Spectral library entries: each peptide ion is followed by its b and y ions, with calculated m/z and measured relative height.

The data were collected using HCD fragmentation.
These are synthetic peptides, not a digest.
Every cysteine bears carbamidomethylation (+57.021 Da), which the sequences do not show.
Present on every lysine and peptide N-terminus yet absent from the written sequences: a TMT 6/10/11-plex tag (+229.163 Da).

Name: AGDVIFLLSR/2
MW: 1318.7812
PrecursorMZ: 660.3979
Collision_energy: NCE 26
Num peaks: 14
175.119 320 y1
262.151 40 y2
301.207 190 b1
375.235 80 y3
473.256 959 b3
572.324 100 b4
635.388 100 y5
685.408 290 b5
748.472 70 y6
832.477 310 b6
847.540 999 y7
945.561 340 b7
1019.588 240 y9
1058.645 220 b8

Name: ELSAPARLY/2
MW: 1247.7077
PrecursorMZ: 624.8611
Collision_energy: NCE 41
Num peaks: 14
182.081 130 y1
295.165 30 y2
359.213 529 b1
451.266 40 y3
472.297 260 b2
477.782 240 b7++
534.324 30 b8++
559.329 669 b3
619.356 210 y5
630.366 999 b4
690.393 120 y6
777.425 190 y7
798.456 180 b6
890.509 400 y8

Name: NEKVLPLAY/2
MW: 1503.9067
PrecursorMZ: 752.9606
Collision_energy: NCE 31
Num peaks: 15
182.081 20 y1
253.118 30 y2
344.213 20 b1
463.255 160 y4
465.295 220 b4++
473.256 40 b2
521.837 999 b5++
570.363 180 b6++
576.339 30 y5
626.905 689 b7++
662.424 609 b8++
830.514 40 b3
929.582 110 b4
1032.666 20 y7
1042.666 240 b5

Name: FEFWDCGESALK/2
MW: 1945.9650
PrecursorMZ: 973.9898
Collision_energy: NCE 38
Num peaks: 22
376.276 859 y1
377.239 470 b1
489.360 370 y2
506.281 999 b2
560.397 200 y3
647.429 290 y4
653.350 440 b3
776.472 60 y5
833.493 160 y6
839.429 160 b4
954.456 450 b5
993.524 310 y7
1108.551 140 y8
1114.487 70 b6
1171.508 40 b7
1294.630 90 y9
1300.551 90 b8
1387.583 70 b9
1441.698 60 y10
1458.620 40 b10
1570.741 20 y11
1571.704 40 b11

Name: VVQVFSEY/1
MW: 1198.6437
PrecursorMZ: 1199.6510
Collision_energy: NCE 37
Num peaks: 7
329.239 619 b1
428.307 519 b2
556.366 999 b3
655.434 270 b4
802.502 90 b5
889.534 50 b6
1018.577 10 b7

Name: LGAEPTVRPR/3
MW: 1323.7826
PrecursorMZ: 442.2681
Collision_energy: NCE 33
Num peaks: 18
175.119 130 y1
264.174 20 y4++
272.172 80 y2
343.254 40 b1
363.224 999 y6++
400.276 70 b2
427.746 20 y7++
428.273 80 y3
471.313 250 b3
491.775 100 y9++
527.341 50 y4
575.843 50 b9++
600.355 529 b4
628.389 30 y5
725.442 80 y6
798.456 10 b6
854.484 20 y7
982.543 20 y9

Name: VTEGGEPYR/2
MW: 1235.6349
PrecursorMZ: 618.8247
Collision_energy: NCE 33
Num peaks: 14
175.119 390 y1
329.239 300 b1
430.286 90 b2
435.235 709 y3
559.329 170 b3
616.350 70 b4
621.299 10 y5
673.372 160 b5
678.321 280 y6
802.414 999 b6
807.363 60 y7
899.467 40 b7
908.411 410 y8
1062.531 140 b8

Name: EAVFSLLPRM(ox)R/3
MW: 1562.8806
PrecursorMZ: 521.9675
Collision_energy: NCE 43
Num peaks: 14
175.119 260 y1
288.158 20 y4++
322.154 10 y2
359.213 250 b1
430.250 639 b2
478.255 30 y3
518.292 10 y8++
529.318 999 b3
575.308 30 y4
621.874 60 b9++
676.387 490 b4
763.419 619 b5
876.503 190 b6
989.587 80 b7

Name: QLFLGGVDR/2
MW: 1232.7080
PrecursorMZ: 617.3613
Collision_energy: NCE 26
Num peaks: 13
175.119 949 y1
358.229 370 b1
471.313 210 b2
503.257 120 y5
616.341 170 y6
618.381 310 b3
731.465 260 b4
763.410 230 y7
788.487 120 b5
845.508 180 b6
876.494 370 y8
944.577 200 b7
1059.604 999 b8

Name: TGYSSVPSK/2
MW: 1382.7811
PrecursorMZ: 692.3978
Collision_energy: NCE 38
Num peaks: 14
331.218 140 b1
376.276 250 y1
388.239 120 b2
463.308 60 y2
551.303 130 b3
560.361 999 y3
638.335 140 b4
659.429 80 y4
725.367 400 b5
746.461 60 y5
824.435 290 b6
833.493 100 y6
1008.520 20 b8
1053.578 50 y8

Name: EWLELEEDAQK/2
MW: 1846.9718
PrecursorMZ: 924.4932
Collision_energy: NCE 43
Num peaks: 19
359.213 999 b1
376.276 370 y1
504.334 130 y2
545.292 549 b2
575.371 360 y3
658.376 310 b3
690.398 90 y4
787.419 440 b4
819.441 80 y5
900.503 130 b5
948.484 60 y6
1029.545 80 b6
1061.568 50 y7
1158.588 30 b7
1190.610 50 y8
1273.615 90 b8
1303.694 20 y9
1344.652 20 b9
1489.774 20 y10

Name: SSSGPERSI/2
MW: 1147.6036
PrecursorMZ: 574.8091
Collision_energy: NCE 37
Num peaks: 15
132.102 70 y1
219.134 250 y2
317.202 240 b1
375.235 350 y3
404.234 160 b2
465.746 709 b7++
491.266 240 b3
509.262 260 b8++
548.288 999 b4
601.330 70 y5
645.341 30 b5
658.352 100 y6
745.384 140 y7
774.383 519 b6
832.416 190 y8

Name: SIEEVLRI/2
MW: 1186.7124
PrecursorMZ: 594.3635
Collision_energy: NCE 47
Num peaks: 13
132.102 20 y1
288.203 130 y2
317.202 310 b1
401.287 50 y3
430.286 230 b2
500.355 90 y4
528.816 30 b7++
559.329 529 b3
629.398 70 y5
688.371 999 b4
758.441 90 y6
787.440 250 b5
871.525 30 y7